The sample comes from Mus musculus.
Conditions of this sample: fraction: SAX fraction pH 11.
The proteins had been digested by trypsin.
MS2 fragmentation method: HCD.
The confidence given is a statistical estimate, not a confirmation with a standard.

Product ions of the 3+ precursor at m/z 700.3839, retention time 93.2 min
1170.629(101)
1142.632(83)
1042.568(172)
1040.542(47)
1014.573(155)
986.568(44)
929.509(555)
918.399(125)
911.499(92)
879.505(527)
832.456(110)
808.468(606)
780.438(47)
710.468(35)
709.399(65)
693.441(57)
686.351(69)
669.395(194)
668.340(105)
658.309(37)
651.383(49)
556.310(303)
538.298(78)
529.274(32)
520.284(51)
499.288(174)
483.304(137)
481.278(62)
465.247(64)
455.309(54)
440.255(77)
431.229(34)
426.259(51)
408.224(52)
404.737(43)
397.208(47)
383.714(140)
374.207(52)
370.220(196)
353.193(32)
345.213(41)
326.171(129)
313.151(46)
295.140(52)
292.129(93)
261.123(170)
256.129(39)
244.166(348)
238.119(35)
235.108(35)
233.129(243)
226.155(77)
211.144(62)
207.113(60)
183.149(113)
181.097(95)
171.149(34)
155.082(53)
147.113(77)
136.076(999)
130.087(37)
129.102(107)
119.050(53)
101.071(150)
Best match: VNRIPLDAYQPYLGPGTPK, probability 99%
Modified residues: none
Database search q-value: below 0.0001
Protein match: Mitotic interactor and substrate of PLK1 (Misp, Q9D279)
Protein positions: 385-403
Neutral mass: 2098.130 Da
Residues the ladder does not order: V1-R3, P5-L6, P15-G16
Peak identities:
1170.629(101) = b10
1142.632(83) = a10
1042.568(172) = b9
1040.542(47) = y10-NH3
1014.573(155) = a9
986.568(44) = ?
929.509(555) = y9
918.399(125) = ?
911.499(92) = y9-H2O
879.505(527) = b8
832.456(110) = y8
808.468(606) = b7
780.438(47) = ?
710.468(35) = ?
709.399(65) = ?
693.441(57) = b6
686.351(69) = ?
669.395(194) = y7
668.340(105) = ?
658.309(37) = ?
651.383(49) = y7-H2O
556.310(303) = y6
538.298(78) = y6-H2O
529.274(32) = ?
520.284(51) = y10-H2O(2+)
499.288(174) = y5
483.304(137) = b4
481.278(62) = y5-H2O
465.247(64) = ?
455.309(54) = a4
440.255(77) = b8(2+)
431.229(34) = internal PYLG
426.259(51) = ?
408.224(52) = ?
404.737(43) = b7(2+)
397.208(47) = internal PLDA
383.714(140) = ?
374.207(52) = internal PYL
370.220(196) = b3
353.193(32) = b3-NH3
345.213(41) = y3
326.171(129) = internal PLD
313.151(46) = internal GPGT
295.140(52) = ?
292.129(93) = internal YQ
261.123(170) = internal PY
256.129(39) = internal PGT
244.166(348) = y2
238.119(35) = internal PGT-H2O
235.108(35) = internal AY
233.129(243) = internal PY-CO
226.155(77) = y2-H2O
211.144(62) = internal IP
207.113(60) = internal AY-CO
183.149(113) = internal IP-CO
181.097(95) = ?
171.149(34) = ?
155.082(53) = internal GP
147.113(77) = y1
136.076(999) = imm Y
130.087(37) = y1-NH3
129.102(107) = y1-H2O
119.050(53) = ?
101.071(150) = imm Q